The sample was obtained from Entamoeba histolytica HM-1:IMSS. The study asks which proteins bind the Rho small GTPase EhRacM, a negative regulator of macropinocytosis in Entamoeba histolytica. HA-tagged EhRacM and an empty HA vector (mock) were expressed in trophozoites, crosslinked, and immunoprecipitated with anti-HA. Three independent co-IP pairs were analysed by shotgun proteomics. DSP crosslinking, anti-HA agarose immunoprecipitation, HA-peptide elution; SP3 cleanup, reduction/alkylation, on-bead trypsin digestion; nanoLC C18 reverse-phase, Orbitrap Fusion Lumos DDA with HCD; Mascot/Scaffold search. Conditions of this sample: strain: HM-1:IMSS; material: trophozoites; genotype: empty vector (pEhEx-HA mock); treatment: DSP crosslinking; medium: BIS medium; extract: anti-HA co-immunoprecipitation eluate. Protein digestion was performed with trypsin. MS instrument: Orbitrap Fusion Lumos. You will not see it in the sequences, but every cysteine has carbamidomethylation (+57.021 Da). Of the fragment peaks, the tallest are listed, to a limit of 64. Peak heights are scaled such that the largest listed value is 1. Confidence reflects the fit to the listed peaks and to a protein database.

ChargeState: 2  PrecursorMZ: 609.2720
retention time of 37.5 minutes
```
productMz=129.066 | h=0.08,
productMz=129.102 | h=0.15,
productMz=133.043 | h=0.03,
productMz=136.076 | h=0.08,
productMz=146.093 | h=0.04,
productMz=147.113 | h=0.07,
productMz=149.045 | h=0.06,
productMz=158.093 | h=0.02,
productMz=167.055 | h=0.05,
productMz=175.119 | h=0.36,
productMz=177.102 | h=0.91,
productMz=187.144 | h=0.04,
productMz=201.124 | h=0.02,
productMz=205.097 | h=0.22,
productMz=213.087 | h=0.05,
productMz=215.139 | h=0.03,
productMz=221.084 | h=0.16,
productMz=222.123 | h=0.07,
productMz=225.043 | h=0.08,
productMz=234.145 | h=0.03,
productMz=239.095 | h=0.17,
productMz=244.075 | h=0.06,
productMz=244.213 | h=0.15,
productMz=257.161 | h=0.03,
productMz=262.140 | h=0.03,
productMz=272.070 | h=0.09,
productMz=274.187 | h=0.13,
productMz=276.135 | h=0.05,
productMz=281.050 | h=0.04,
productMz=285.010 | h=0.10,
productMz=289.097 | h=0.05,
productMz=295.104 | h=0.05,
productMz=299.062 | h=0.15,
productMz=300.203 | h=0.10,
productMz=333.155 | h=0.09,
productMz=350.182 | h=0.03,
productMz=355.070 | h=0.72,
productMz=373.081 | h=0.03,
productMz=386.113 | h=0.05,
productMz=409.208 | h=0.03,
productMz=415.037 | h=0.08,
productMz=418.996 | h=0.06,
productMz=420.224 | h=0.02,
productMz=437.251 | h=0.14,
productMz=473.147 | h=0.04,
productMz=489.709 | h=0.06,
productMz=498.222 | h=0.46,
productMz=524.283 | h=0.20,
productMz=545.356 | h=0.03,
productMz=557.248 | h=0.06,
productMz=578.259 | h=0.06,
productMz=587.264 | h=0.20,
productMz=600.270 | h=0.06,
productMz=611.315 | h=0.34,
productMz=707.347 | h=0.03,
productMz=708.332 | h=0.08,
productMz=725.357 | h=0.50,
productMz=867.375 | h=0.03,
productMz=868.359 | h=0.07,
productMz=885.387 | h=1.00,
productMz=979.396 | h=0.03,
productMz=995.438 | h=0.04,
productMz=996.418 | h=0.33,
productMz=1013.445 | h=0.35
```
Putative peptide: GFQCNSSYVR
How sure: 99%
Elemental formula: C51H76N16O17S | Error: -0.0 ppm | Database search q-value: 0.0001 | Protein match: Coatomer subunit beta (EHI_027720, A0A8U0WPC9) | Protein positions: 318-327 | Precursor neutral mass: 1216.529 Da
Matched peaks:
```
productMz=129.066 | h=0.08 | assignment=?,
productMz=129.102 | h=0.15 | assignment=?,
productMz=133.043 | h=0.03 | assignment=immonium C(cam),
productMz=136.076 | h=0.08 | assignment=immonium Y,
productMz=146.093 | h=0.04 | assignment=?,
productMz=147.113 | h=0.07 | assignment=?,
productMz=149.045 | h=0.06 | assignment=?,
productMz=158.093 | h=0.02 | assignment=y(1)-NH3,
productMz=167.055 | h=0.05 | assignment=?,
productMz=175.119 | h=0.36 | assignment=y(1),
productMz=177.102 | h=0.91 | assignment=a(2),
productMz=187.144 | h=0.04 | assignment=?,
productMz=201.124 | h=0.02 | assignment=?,
productMz=205.097 | h=0.22 | assignment=b(2),
productMz=213.087 | h=0.05 | assignment=?,
productMz=215.139 | h=0.03 | assignment=?,
productMz=221.084 | h=0.16 | assignment=?,
productMz=222.123 | h=0.07 | assignment=?,
productMz=225.043 | h=0.08 | assignment=?,
productMz=234.145 | h=0.03 | assignment=?,
productMz=239.095 | h=0.17 | assignment=?,
productMz=244.075 | h=0.06 | assignment=?,
productMz=244.213 | h=0.15 | assignment=?,
productMz=257.161 | h=0.03 | assignment=y(2)-NH3,
productMz=262.140 | h=0.03 | assignment=?,
productMz=272.070 | h=0.09 | assignment=?,
productMz=274.187 | h=0.13 | assignment=y(2),
productMz=276.135 | h=0.05 | assignment=int FQ,
productMz=281.050 | h=0.04 | assignment=?,
productMz=285.010 | h=0.10 | assignment=?,
productMz=289.097 | h=0.05 | assignment=int QC,
productMz=295.104 | h=0.05 | assignment=?,
productMz=299.062 | h=0.15 | assignment=?,
productMz=300.203 | h=0.10 | assignment=?,
productMz=333.155 | h=0.09 | assignment=b(3),
productMz=350.182 | h=0.03 | assignment=?,
productMz=355.070 | h=0.72 | assignment=?,
productMz=373.081 | h=0.03 | assignment=?,
productMz=386.113 | h=0.05 | assignment=?,
productMz=409.208 | h=0.03 | assignment=?,
productMz=415.037 | h=0.08 | assignment=?,
productMz=418.996 | h=0.06 | assignment=?,
productMz=420.224 | h=0.02 | assignment=y(3)-NH3,
productMz=437.251 | h=0.14 | assignment=y(3),
productMz=473.147 | h=0.04 | assignment=?,
productMz=489.709 | h=0.06 | assignment=?,
productMz=498.222 | h=0.46 | assignment=y(8)-H2O++,
productMz=524.283 | h=0.20 | assignment=y(4),
productMz=545.356 | h=0.03 | assignment=?,
productMz=557.248 | h=0.06 | assignment=?,
productMz=578.259 | h=0.06 | assignment=?,
productMz=587.264 | h=0.20 | assignment=?,
productMz=600.270 | h=0.06 | assignment=parent-H2O++,
productMz=611.315 | h=0.34 | assignment=y(5),
productMz=707.347 | h=0.03 | assignment=y(6)-H2O,
productMz=708.332 | h=0.08 | assignment=y(6)-NH3,
productMz=725.357 | h=0.50 | assignment=y(6),
productMz=867.375 | h=0.03 | assignment=y(7)-H2O,
productMz=868.359 | h=0.07 | assignment=y(7)-NH3,
productMz=885.387 | h=1.00 | assignment=y(7),
productMz=979.396 | h=0.03 | assignment=?,
productMz=995.438 | h=0.04 | assignment=y(8)-H2O,
productMz=996.418 | h=0.33 | assignment=y(8)-NH3,
productMz=1013.445 | h=0.35 | assignment=y(8)
```